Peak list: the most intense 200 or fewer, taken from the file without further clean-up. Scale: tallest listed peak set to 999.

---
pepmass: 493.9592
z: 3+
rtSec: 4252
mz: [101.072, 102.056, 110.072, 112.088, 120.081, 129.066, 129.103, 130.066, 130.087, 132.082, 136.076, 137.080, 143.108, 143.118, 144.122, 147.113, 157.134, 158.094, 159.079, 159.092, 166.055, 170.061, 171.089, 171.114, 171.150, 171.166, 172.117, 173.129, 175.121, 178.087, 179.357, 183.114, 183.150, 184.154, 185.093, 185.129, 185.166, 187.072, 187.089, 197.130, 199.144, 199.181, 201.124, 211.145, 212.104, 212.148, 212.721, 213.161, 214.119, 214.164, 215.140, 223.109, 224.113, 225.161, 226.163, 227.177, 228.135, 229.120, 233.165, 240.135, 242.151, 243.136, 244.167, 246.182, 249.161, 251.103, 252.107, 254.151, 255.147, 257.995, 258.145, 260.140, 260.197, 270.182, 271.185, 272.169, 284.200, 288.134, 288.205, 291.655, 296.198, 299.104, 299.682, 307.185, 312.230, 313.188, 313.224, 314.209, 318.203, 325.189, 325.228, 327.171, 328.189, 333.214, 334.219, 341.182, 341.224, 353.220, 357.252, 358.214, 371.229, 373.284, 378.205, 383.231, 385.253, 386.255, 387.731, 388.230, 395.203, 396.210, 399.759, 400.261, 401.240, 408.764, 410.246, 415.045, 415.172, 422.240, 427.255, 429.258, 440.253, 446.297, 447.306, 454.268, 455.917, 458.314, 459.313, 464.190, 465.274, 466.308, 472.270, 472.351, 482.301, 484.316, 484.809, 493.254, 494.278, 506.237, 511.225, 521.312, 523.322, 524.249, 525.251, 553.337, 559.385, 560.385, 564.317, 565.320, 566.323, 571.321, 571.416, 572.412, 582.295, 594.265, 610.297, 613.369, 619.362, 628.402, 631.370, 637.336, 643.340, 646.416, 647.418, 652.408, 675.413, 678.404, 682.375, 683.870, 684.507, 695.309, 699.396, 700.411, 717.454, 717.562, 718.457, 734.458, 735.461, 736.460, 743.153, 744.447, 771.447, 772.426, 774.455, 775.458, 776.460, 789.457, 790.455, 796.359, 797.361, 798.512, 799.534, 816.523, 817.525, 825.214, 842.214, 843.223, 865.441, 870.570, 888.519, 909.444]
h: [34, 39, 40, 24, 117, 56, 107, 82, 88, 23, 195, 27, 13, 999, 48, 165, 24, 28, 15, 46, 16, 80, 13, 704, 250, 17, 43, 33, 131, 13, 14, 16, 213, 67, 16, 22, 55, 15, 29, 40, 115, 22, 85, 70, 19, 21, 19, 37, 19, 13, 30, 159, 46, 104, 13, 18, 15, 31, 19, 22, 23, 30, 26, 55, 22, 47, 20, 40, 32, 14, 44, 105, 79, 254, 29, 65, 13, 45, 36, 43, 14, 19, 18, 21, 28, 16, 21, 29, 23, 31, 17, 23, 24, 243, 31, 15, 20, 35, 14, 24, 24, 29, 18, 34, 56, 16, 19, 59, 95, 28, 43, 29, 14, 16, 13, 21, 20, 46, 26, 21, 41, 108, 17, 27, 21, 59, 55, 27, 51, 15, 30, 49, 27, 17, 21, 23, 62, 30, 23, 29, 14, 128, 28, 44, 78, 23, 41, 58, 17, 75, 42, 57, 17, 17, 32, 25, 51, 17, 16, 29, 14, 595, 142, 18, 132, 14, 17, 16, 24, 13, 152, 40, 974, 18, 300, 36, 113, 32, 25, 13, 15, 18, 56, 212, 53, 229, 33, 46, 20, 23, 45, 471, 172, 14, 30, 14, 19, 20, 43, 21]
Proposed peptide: TTGHNVADLVVILK 90%
Modifications: none
Calculated monoisotopic mass: 1478.8457 Da
Matched intensity: 7%
Bonds covered: 9 of 13
Neutral mass: 1478.856 Da
Annotated peaks: y1 at 147.11; y2 at 260.20; y3 at 373.28; y4 at 472.35; y5 at 571.42; y6 at 684.51; y7 at 799.53; y8 at 870.57; b5 at 511.23; b6 at 610.30; b8 at 796.36; b9 at 909.44; y1-H2O at 129.10; y1-NH3 at 130.09; b2-H2O at 185.09; Imm-H at 110.07; b8+i at 797.36

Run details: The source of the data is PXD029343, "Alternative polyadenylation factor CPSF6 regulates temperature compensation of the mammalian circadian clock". Biological source: Homo sapiens. For digestion, trypsin was used. Setup: Q Exactive HF, HCD.